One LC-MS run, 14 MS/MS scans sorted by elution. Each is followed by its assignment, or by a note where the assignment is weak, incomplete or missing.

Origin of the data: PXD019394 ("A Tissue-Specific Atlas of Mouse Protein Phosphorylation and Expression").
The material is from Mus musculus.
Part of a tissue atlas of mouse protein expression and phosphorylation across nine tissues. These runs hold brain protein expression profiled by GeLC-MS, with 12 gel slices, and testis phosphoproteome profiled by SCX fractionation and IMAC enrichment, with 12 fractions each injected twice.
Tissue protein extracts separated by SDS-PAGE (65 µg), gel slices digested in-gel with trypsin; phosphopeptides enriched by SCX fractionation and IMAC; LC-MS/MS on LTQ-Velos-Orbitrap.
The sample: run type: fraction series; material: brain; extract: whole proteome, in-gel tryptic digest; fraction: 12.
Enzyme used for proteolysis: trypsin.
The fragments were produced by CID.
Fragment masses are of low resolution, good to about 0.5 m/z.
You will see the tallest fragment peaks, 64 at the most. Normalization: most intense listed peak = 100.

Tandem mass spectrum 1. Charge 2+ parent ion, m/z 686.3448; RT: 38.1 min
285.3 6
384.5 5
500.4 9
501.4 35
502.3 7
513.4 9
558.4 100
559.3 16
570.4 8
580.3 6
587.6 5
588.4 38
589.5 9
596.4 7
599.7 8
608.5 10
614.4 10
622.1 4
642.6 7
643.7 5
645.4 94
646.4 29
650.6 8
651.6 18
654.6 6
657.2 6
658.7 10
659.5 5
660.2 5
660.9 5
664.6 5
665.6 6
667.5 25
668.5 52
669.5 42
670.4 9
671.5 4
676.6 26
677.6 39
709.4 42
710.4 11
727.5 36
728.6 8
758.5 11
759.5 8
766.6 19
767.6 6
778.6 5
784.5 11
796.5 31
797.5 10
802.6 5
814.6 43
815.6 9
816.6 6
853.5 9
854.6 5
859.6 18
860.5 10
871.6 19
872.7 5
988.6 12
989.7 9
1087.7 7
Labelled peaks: 558.4 -> y5, 645.4 -> y6, 758.5 -> y7, 859.6 -> y8, 988.6 -> y9, 1087.7 -> y10, 608.5 -> y11(2+), 285.3 -> b3, 384.5 -> b4, 513.4 -> b5, 614.4 -> b6, 727.5 -> b7, 814.6 -> b8, 596.4 -> b6-H2O, 709.4 -> b7-H2O, 796.5 -> b8-H2O, 677.6 -> parent-H2O(2+), 559.3 -> y5 iso1, 646.4 -> y6 iso1, 728.6 -> b7 iso1, 815.6 -> b8 iso1, 860.5 -> y8 iso1, 989.7 -> y9 iso1
Peptide call: GVQVETISPGD[Carbamidomethyl]GR (moderate, 70%) / another sequence or form (very low, 30%)

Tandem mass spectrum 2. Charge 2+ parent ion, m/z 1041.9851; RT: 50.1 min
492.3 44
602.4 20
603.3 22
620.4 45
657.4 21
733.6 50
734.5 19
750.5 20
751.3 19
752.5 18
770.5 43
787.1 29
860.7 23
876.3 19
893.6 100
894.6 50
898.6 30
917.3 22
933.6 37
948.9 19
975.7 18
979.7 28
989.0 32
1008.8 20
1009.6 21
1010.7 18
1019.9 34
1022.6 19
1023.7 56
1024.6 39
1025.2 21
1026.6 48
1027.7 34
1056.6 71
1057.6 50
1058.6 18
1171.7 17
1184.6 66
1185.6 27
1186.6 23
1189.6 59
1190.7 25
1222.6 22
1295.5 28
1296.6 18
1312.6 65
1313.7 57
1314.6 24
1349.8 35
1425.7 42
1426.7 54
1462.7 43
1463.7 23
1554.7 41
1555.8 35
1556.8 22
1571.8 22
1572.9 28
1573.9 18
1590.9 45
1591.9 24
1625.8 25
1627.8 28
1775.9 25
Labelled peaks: 492.3 -> y4, 620.4 -> y5, 733.6 -> y6, 893.6 -> y7, 1056.6 -> y8, 1184.6 -> y9, 1312.6 -> y10, 1425.7 -> y11, 1554.7 -> y12, 1625.8 -> y13, 948.9 -> y16(2+), 657.4 -> b7, 770.5 -> b8, 898.6 -> b9, 1026.6 -> b10, 1189.6 -> b11, 1349.8 -> b12, 1462.7 -> b13, 1590.9 -> b14, 1775.9 -> b16, 602.4 -> y5-H2O, 603.3 -> y5-NH3, 1009.6 -> b10-NH3, 1171.7 -> b11-H2O, 1572.9 -> b14-H2O, 734.5 -> y6 iso1, 894.6 -> y7 iso1, 1027.7 -> b10 iso1, 1057.6 -> y8 iso1, 1185.6 -> y9 iso1, 1190.7 -> b11 iso1, 1313.7 -> y10 iso1, 1463.7 -> b13 iso1, 1555.8 -> y12 iso1, 1591.9 -> b14 iso1
Peptide call: VSQAAAELQQYC[Carbamidomethyl]IQNAC[Carbamidomethyl]K with an M+1 precursor (high, 90%)
Theoretical neutral mass: 2080.9670 Da
Residues whose order the peaks leave open: V1-S2, Q3-A5, N15-A16, C17-K18

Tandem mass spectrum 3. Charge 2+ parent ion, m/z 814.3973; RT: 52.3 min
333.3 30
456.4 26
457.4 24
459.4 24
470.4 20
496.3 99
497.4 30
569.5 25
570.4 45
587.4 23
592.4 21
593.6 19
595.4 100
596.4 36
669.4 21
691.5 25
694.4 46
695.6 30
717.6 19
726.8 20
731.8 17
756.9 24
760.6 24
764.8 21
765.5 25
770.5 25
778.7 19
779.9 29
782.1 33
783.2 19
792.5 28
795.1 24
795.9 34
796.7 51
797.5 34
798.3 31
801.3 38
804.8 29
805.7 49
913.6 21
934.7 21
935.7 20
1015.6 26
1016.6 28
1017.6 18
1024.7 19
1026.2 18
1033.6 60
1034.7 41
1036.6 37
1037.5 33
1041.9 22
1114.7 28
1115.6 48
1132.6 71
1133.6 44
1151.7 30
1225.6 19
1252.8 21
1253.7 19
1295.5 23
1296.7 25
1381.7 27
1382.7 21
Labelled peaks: 333.3 -> y3, 496.3 -> y4, 595.4 -> y5, 694.4 -> y6, 1036.6 -> y9, 1151.7 -> y10, 1252.8 -> y11, 1381.7 -> y12, 691.5 -> y12(2+), 592.4 -> b5, 1033.6 -> b9, 1132.6 -> b10, 459.4 -> b4-H2O, 1015.6 -> b9-H2O, 1016.6 -> b9-NH3, 1114.7 -> b10-H2O, 1115.6 -> b10-NH3, 805.7 -> parent-H2O(2+), 497.4 -> y4 iso1, 596.4 -> y5 iso1, 1017.6 -> b9-NH3 iso1, 1034.7 -> b9 iso1, 1133.6 -> b10 iso1, 1253.7 -> y11 iso1, 1382.7 -> y12 iso1
Peptide call: VFETDN[Deamidated]NIVVYKGE (low, 60%) / VFETDNN[Deamidated]IVVYKGE (low, 40%)
Too few site-determining ions to place the modification firmly.

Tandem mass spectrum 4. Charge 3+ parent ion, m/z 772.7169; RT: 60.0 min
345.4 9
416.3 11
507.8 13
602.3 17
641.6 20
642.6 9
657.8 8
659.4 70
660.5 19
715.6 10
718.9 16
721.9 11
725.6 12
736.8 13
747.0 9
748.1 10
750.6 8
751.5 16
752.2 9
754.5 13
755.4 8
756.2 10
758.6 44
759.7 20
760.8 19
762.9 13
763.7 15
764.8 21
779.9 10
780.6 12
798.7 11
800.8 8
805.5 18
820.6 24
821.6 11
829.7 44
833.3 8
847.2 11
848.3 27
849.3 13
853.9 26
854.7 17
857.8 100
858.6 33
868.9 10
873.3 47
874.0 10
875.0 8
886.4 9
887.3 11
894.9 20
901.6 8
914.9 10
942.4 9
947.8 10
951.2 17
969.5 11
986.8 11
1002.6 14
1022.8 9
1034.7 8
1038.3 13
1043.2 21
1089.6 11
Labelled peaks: none made
Peptide call: not identified

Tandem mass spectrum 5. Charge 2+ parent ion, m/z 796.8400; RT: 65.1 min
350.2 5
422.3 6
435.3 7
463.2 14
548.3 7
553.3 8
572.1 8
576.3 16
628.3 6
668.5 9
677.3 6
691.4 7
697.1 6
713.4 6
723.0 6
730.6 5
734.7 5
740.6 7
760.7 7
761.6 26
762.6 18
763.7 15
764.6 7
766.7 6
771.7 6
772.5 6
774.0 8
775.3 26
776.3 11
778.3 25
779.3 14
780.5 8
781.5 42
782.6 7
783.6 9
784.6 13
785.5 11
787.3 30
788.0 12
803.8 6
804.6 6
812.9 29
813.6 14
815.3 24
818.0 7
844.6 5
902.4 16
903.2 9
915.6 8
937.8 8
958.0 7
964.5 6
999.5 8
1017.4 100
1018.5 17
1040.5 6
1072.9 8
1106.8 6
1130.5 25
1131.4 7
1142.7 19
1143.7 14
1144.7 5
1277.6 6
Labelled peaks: 422.3 -> y3, 553.3 -> y4, 815.3 -> y6, 902.4 -> y7, 1017.4 -> y8, 1130.5 -> y9, 1277.6 -> y10, 463.2 -> b4, 576.3 -> b5, 691.4 -> b6, 778.3 -> b7, 1040.5 -> b9, 435.3 -> a4, 548.3 -> a5, 788.0 -> parent-H2O(2+), 779.3 -> b7 iso1, 903.2 -> y7 iso1, 1018.5 -> y8 iso1, 1131.4 -> y9 iso1
Peptide call: ISDFLN[Deamidated]SFDMSC[Carbamidomethyl]R (very high, 99%)
Theoretical neutral mass: 1591.6647 Da
Residues whose order the peaks leave open: I1-D3, F8-D9, S11-R13

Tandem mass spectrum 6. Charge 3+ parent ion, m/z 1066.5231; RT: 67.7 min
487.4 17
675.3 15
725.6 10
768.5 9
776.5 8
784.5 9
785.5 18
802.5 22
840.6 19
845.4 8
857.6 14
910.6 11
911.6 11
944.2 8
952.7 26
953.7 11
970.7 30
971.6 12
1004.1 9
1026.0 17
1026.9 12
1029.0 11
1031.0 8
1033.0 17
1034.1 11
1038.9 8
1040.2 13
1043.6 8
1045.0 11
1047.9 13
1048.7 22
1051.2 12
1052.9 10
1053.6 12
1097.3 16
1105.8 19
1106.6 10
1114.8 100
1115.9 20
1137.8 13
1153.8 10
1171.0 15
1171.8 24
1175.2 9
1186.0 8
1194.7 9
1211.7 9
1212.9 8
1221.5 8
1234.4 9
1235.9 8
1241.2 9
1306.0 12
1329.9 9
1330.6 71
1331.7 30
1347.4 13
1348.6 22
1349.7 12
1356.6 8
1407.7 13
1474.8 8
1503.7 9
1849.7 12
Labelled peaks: 487.4 -> y5, 776.5 -> y8, 1137.8 -> y11, 1194.7 -> y12, 675.3 -> y14(2+), 725.6 -> y15(2+), 1114.8 -> y21(2+), 857.6 -> b9, 970.7 -> b10, 1211.7 -> b23(2+), 1306.0 -> b25(2+), 1356.6 -> b26(2+), 1105.8 -> y21-H2O(2+), 840.6 -> b9-NH3, 952.7 -> b10-H2O, 1347.4 -> b26-H2O(2+), 971.6 -> b10 iso1
Peptide call: TVAISDAAQLPQDYC[Propionamide]TTPGGTLFSTTPGGTR (very low, 35%) / another sequence or form (moderate, 65%)

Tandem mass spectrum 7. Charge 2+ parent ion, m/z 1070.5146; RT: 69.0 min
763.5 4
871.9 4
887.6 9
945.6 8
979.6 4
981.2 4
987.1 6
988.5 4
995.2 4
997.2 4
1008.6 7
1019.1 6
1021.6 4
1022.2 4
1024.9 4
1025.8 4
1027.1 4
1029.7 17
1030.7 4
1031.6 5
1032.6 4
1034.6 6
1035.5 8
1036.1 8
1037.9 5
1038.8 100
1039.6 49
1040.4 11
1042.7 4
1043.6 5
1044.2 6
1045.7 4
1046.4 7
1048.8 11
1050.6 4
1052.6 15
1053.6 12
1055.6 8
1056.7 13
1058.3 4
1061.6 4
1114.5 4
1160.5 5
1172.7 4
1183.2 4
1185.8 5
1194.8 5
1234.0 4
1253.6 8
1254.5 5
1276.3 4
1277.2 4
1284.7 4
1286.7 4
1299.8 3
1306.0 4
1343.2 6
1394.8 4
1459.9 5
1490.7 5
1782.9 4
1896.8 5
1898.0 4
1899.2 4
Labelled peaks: 763.5 -> y6, 1039.6 -> y8, 1253.6 -> y10, 887.6 -> b8, 988.5 -> b9, 1782.9 -> b15, 1896.8 -> b16, 1021.6 -> y8-H2O, 1061.6 -> parent-H2O(2+), 1040.4 -> y8 iso1, 1254.5 -> y10 iso1, 1898.0 -> b16 iso1
Peptide call: KGITWGEDTLM[Oxidation]EYLENPK (low, 55%) / another sequence or form (low, 45%)

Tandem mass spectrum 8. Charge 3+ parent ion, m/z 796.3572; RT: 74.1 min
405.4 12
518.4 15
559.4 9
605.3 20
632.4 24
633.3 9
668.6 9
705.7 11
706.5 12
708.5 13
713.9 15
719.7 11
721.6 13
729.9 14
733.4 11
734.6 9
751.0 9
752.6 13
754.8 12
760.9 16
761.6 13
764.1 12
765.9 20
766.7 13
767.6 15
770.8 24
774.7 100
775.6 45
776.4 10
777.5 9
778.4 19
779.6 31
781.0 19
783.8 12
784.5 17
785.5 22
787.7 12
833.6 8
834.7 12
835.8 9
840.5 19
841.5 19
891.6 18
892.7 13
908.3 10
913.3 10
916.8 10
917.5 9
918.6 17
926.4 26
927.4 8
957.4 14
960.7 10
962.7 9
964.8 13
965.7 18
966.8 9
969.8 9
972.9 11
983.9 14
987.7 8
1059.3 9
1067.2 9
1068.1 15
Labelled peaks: 518.4 -> y4, 605.3 -> y5, 706.5 -> y6, 713.9 -> y12(2+), 834.7 -> y14(2+), 908.3 -> y15(2+), 891.6 -> b15(2+)
Peptide call: NTEINFQLGEEFEETSIDDR with an M+1 precursor (low, 45%) / N[Deamidated]TEINFQLGEEFEETSIDDR (very low, 15%) / NTEINFQ[Deamidated]LGEEFEETSIDDR (very low, 15%) / NTEIN[Deamidated]FQLGEEFEETSIDDR (very low, 10%) / another sequence or form (very low, 15%)

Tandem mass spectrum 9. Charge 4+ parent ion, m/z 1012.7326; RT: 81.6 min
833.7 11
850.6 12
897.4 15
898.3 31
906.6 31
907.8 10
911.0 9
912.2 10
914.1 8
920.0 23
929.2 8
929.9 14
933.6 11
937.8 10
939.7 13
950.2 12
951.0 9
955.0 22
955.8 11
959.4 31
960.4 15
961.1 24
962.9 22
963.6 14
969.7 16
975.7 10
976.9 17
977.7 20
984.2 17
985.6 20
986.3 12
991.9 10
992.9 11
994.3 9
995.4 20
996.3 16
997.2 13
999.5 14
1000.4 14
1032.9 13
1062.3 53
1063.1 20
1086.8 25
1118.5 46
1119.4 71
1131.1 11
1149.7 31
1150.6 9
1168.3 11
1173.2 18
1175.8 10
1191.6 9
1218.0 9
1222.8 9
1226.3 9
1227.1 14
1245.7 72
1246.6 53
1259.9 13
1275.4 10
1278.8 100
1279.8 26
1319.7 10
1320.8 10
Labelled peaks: 850.6 -> y8, 1149.7 -> y11, 898.3 -> y16(2+), 1062.3 -> y20(2+), 1118.5 -> y21(2+), 1168.3 -> y22(2+), 1245.7 -> y33(3+), 906.6 -> b15(2+), 1150.6 -> y11 iso1
Peptide call: TLVGC[Carbamidomethyl]FLC[Carbamidomethyl]TDRDC[Carbamidomethyl]NVILGSAQEFLKPSDSFSAGEPR with an M+1 precursor (high, 85%) / another sequence or form (very low, 15%)
Theoretical neutral mass: 4045.8972 Da
Residues whose order the peaks leave open: T1-V3, G4-N14, L17-A20, Q21-K25, P26-D28, S29-R36

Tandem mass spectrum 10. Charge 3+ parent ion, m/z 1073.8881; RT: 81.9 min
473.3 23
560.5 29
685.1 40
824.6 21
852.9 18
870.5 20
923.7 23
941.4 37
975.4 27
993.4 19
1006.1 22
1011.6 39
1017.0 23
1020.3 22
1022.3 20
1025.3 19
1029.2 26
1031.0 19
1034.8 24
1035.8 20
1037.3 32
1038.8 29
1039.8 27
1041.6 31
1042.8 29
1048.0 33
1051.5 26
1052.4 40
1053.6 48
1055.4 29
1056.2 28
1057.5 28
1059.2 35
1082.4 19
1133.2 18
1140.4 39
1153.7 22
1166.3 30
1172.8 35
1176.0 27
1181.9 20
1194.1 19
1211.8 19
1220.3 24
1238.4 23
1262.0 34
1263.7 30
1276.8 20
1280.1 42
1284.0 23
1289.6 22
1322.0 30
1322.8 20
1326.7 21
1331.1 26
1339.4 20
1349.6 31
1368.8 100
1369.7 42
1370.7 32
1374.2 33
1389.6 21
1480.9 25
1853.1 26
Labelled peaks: 473.3 -> y4, 560.5 -> y5, 824.6 -> y7, 1172.8 -> y10, 1368.8 -> y12, 685.1 -> y12(2+), 1140.4 -> y21(2+), 1176.0 -> y22(2+), 1262.0 -> y24(2+), 941.4 -> b10, 1038.8 -> b11, 975.4 -> b20(2+), 1374.2 -> b27(2+), 923.7 -> b10-H2O, 1059.2 -> b22-H2O(2+), 1322.0 -> b26-H2O(2+), 1331.1 -> b26(2+) or y26-H2O(2+), 1369.7 -> y12 iso1
Peptide call: EVTVLGVATAPTQVLSN[Deamidated]GIPVSNFTYSPDNK (low, 55%) / EVTVLGVATAPTQ[Deamidated]VLSNGIPVSNFTYSPDNK (very low, 25%) / EVTVLGVATAPTQVLSNGIPVSN[Deamidated]FTYSPDNK (very low, 10%)
Too few site-determining ions to place the modification firmly.

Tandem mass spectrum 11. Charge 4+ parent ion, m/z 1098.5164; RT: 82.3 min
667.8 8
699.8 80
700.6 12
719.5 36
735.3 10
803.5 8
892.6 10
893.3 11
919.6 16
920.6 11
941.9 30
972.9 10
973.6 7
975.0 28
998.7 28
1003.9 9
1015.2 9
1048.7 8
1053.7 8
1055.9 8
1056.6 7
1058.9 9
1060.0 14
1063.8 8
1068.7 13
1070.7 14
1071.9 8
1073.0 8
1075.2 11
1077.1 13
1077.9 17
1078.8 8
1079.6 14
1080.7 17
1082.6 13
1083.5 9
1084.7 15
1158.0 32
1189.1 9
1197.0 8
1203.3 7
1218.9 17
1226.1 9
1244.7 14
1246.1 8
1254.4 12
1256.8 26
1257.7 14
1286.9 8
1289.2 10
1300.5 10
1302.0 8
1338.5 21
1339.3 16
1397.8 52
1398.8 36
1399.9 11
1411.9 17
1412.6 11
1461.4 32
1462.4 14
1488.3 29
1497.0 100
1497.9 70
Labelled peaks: 719.5 -> y6, 919.6 -> y8, 1397.8 -> y13, 699.8 -> y13(2+), 735.3 -> y14(2+), 1302.0 -> y35(3+), 1256.8 -> b23(2+), 1338.5 -> b24(2+), 1411.9 -> b25(2+), 1461.4 -> b26(2+), 1497.0 -> b27(2+), 973.6 -> b10-H2O, 1398.8 -> y13 iso1
Peptide call: SDNVAEGSC[Carbamidomethyl]AEELLQNSNHVVEEYFVAPPGNISLPDM[Oxidation]VNK with an M+2 precursor (moderate, 65%) / SDNVAEGSC[Carbamidomethyl]AEELLQNSN[Deamidated]HVVEEYFVAPPGNISLPDM[Oxidation]VNK with an M+1 precursor (very low, 5%) / SDNVAEGSC[Carbamidomethyl]AEELLQN[Deamidated]SNHVVEEYFVAPPGNISLPDM[Oxidation]VNK with an M+1 precursor (very low, 5%) / another sequence or form (very low, 25%)
The 1 Da shift has two readings: isotope or deamidation.

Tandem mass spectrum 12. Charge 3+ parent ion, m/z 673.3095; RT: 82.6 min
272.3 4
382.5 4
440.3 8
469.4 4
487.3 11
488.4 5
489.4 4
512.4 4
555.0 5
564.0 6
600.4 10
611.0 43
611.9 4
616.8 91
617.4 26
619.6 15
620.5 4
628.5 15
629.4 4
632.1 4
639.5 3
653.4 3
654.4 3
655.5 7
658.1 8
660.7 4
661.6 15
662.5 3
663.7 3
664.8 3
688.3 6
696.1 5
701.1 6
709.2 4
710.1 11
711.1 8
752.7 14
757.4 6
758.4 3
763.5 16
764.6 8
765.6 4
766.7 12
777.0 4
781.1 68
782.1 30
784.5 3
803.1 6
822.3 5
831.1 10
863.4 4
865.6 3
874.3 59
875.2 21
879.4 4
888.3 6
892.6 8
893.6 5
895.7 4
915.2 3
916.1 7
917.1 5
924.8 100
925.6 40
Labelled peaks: 487.3 -> y4, 600.4 -> y5, 763.5 -> y6, 892.6 -> y7, 512.4 -> y8(2+), 752.7 -> y12(2+), 781.1 -> y13(2+), 874.3 -> y14(2+), 924.8 -> y15(2+), 272.3 -> b3, 628.5 -> b11(2+), 710.1 -> b12(2+), 766.7 -> b13(2+), 831.1 -> b14(2+), 440.3 -> b4-H2O, 619.6 -> y10(2+) or b11-H2O(2+), 488.4 -> y4 iso1, 764.6 -> y6 iso1, 893.6 -> y7 iso1
Peptide call: GITWGEDTLMEYLENPK with a sodium ion in place of a proton (+21.982 Da) (unlocalised) (high, 90%)

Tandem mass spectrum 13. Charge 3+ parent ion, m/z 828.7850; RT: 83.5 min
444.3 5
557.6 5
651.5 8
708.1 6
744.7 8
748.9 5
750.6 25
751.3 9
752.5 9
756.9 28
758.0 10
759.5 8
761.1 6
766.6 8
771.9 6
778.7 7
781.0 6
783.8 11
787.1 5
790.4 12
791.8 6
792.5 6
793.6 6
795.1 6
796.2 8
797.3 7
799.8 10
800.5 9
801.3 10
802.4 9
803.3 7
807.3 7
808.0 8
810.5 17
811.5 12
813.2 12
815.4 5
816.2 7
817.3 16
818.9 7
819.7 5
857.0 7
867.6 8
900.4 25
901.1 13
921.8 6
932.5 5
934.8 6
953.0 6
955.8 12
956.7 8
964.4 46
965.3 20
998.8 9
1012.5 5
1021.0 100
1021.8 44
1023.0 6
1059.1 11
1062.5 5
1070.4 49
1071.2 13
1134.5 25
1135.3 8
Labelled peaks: 444.3 -> y4, 998.8 -> y10, 817.3 -> y16(2+), 1021.0 -> b19(2+), 1070.4 -> b20(2+), 900.4 -> y17(2+) or b17(2+)
Peptide call: TIQVENS[Phospho]HLILTGAGALNKVLGR (low, 40%) / TIQVENSHLILT[Phospho]GAGALNKVLGR (very low, 20%) / another sequence or form (low, 40%)
Too few site-determining ions to place the modification firmly.

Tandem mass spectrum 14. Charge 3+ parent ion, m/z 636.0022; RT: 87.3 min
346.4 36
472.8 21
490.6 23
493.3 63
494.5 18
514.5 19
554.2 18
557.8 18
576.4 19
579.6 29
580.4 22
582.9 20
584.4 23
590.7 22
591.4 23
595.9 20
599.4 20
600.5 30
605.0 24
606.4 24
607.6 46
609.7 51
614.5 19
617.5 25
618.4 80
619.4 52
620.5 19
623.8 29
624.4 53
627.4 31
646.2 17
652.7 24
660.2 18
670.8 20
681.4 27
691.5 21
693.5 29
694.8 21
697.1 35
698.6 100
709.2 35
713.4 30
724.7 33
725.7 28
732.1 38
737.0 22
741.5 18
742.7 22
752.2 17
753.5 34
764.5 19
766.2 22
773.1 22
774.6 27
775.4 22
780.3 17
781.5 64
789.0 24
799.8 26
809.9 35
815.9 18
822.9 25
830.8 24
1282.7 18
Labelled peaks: 346.4 -> y3, 493.3 -> y4, 606.4 -> y5, 693.5 -> y6, 582.9 -> y10(2+), 697.1 -> y12(2+), 753.5 -> y13(2+), 514.5 -> b5, 627.4 -> b6, 557.8 -> b10(2+), 607.6 -> b11(2+), 774.6 -> y7-H2O, 698.6 -> b13-H2O(2+), 809.9 -> b15(2+) or y14(2+), 494.5 -> y4 iso1
Peptide call: ATDLLLDD[Carbamidomethyl]SLVSLFGNR (very low, 35%) / ATDLLLD[Carbamidomethyl]DSLVSLFGNR (very low, 35%) / another sequence or form (very low, 30%)
Too few site-determining ions to place the modification firmly.